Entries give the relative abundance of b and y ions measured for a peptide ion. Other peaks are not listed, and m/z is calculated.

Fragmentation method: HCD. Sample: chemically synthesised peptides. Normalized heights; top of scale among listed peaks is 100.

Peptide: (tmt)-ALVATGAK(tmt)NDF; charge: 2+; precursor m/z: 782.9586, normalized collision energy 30
301.21=53 b1 | 414.29=65 b2 |
513.36=56 b3 | 584.40=31 b4 |
585.88=15 b8^2+ | 642.91=11 b9^2+ |
685.44=15 b5 | 700.42=100 b10^2+ |
742.47=6 b6 | 752.41=11 y4 |
813.50=6 b7 | 823.45=5 y5 |
880.47=17 y6 | 981.52=21 y7 |
1052.56=33 y8 | 1151.63=19 y9 |
1264.71=11 y10

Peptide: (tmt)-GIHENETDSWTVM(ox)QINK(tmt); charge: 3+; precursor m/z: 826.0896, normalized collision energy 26
376.28=100 y1 | 390.71=5 b5^2+ |
439.75=14 y5^2+ | 455.24=4 b6^2+ |
490.32=68 y2 | 505.76=4 b7^2+ |
537.33=4 b3 | 539.81=4 y7^2+ |
563.27=16 b8^2+ | 603.40=35 y3 |
606.79=27 b9^2+ | 666.38=4 b4 |
699.83=8 b10^2+ | 731.46=29 y4 |
750.35=19 b11^2+ | 780.42=6 b5 |
799.89=4 b12^2+ | 878.50=28 y5 |
977.57=11 y6 | 1010.51=3 b7 |
1078.61=9 y7 | 1125.54=11 b8 |
1212.57=7 b9 | 1398.65=4 b10 |
1499.70=6 b11

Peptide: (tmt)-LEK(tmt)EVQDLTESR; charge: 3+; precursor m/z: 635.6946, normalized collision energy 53
175.12=67 y1 | 262.15=100 y2 |
343.25=32 b1 | 391.19=7 y3 |
415.28=14 b3^2+ | 472.30=34 b2 |
479.80=37 b4^2+ | 492.24=8 y4 |
529.34=8 b5^2+ | 593.37=4 b6^2+ |
605.33=34 y5 | 650.88=18 b7^2+ |
720.35=4 y6 | 947.48=3 y8

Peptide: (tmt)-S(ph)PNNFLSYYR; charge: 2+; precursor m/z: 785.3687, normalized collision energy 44
175.12=100 y1 | 338.18=20 y2 |
397.17=35 b1 | 501.25=13 y3 |
588.28=24 y4 | 608.26=6 b3 |
701.36=18 y5 | 722.31=17 b4 |
848.43=14 y6 | 869.38=4 b5 |
962.47=11 y7 | 1076.52=10 y8 |
1173.57=27 y9

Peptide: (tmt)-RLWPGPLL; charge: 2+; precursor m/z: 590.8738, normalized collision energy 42
132.10=15 y1 | 245.19=15 y2 |
342.24=24 y3 | 386.27=54 b1 |
391.75=34 b4^2+ | 420.26=100 b5^2+ |
468.78=85 b6^2+ | 496.31=21 y5 |
499.36=26 b2 | 685.43=30 b3 |
839.51=68 b5

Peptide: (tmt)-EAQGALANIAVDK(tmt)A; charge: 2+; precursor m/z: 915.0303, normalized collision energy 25
359.21=20 b1 | 430.25=20 b2 |
447.31=100 y2 | 558.31=20 b3 |
562.34=13 y3 | 686.37=20 b5 |
732.45=27 y5 | 799.45=27 b6 |
845.53=7 y6 | 870.49=93 b7 |
959.57=20 y7 | 984.53=13 b8 |
1030.61=20 y8 | 1097.62=20 b9 |
1143.69=13 y9 | 1168.65=7 b10 |
1267.72=7 b11 | 1271.75=20 y11 |
1382.75=53 b12 | 1399.81=13 y12 |
1470.85=7 y13

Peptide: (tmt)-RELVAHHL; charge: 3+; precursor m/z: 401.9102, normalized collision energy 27
132.10=3 y1 | 258.16=2 b2^2+ |
269.16=18 y2 | 314.70=1 b3^2+ |
399.76=12 b5^2+ | 468.28=100 b6^2+ |
536.81=9 b7^2+ | 727.47=1 b4 |
798.50=13 b5 | 935.56=3 b6

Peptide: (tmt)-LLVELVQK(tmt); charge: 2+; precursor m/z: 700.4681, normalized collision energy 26
343.25=100 b1 | 376.28=53 y1 |
456.34=90 b2 | 504.33=82 y2 |
555.41=84 b3 | 603.40=64 y3 |
684.45=65 b4 | 716.49=65 y4 |
797.53=63 b5 | 845.53=87 y5 |
896.60=64 b6 | 944.60=71 y6 |
1024.66=27 b7 | 1057.68=79 y7

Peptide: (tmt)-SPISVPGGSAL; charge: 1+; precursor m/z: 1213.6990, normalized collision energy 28
317.20=7 b1 | 501.27=28 y6 |
527.34=12 b3 | 600.34=3 y7 |
614.37=26 b4 | 713.44=100 b5 |
810.49=2 b6 | 867.51=2 b7 |
897.50=10 y10 | 924.54=3 b8 |
1011.57=5 b9 | 1082.60=7 b10

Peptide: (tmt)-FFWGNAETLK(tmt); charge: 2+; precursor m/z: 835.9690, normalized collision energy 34
376.28=76 y1 | 377.24=100 b1 |
489.36=30 y2 | 524.31=95 b2 |
574.32=2 y8^2+ | 590.41=51 y3 |
710.39=43 b3 | 719.45=27 y4 |
767.41=21 b4 | 790.49=26 y5 |
881.45=26 b5 | 904.53=20 y6 |
952.49=19 b6 | 961.55=71 y7 |
1081.53=26 b7 | 1147.63=47 y8 |
1182.58=17 b8 | 1294.70=45 y9 |
1295.66=33 b9

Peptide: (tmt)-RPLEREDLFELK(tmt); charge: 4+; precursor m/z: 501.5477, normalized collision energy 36
193.64=5 b1^2+ | 245.18=2 y2^2+ |
294.52=1 b5^3+ | 337.54=5 b6^3+ |
375.88=100 b7^3+ | 376.28=38 y1 |
386.27=2 b1 | 413.57=6 b8^3+ |
441.28=1 b5^2+ | 462.60=10 b9^3+ |
489.36=31 y2 | 505.61=23 b10^3+ |
543.31=2 b11^3+ | 563.31=14 b7^2+ |
618.40=16 y3 | 619.86=5 b8^2+ |
693.39=6 b9^2+ | 757.91=14 b10^2+ |
765.47=6 y4 | 809.46=5 y11^2+ |
814.45=3 b11^2+ | 878.55=16 y5

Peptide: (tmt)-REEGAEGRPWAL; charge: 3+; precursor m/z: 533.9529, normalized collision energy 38
132.10=95 y1 | 193.64=36 b1^2+ |
203.14=57 y2 | 258.16=39 b2^2+ |
322.68=100 b3^2+ | 351.19=30 b4^2+ |
386.27=7 b1 | 386.71=30 b5^2+ |
389.22=7 y3 | 451.23=77 b6^2+ |
479.74=34 b7^2+ | 486.27=25 y4 |
557.79=20 b8^2+ | 606.32=5 b9^2+ |
644.36=5 b3 | 699.39=43 y6 |
772.42=2 b5 | 828.44=23 y7 |
899.47=9 y8 | 901.46=5 b6 |
956.49=20 y9 | 958.48=14 b7 |
1085.54=5 y10 | 1214.58=2 y11

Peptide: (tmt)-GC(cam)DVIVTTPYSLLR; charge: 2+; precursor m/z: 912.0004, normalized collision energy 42
175.12=41 y1 | 287.19=13 b1 |
288.20=6 y2 | 401.29=4 y3 |
447.22=9 b2 | 488.32=4 y4 |
562.25=100 b3 | 661.32=46 b4 |
748.44=10 y6 | 774.40=35 b5 |
849.48=3 y7 | 873.47=13 b6 |
950.53=5 y8 | 974.52=4 b7 |
1049.60=5 y9 | 1075.57=2 b8 |
1162.68=4 y10 | 1261.75=6 y11

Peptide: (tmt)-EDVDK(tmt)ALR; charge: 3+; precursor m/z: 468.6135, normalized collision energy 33
175.12=59 y1 | 288.20=3 y2 |
358.75=90 y4^2+ | 359.21=4 b1 |
416.27=3 y5^2+ | 465.80=100 y6^2+ |
474.24=56 b2 | 523.30=43 b5^2+ |
558.82=79 b6^2+ | 573.31=6 b3 |
615.36=67 b7^2+ | 688.34=41 b4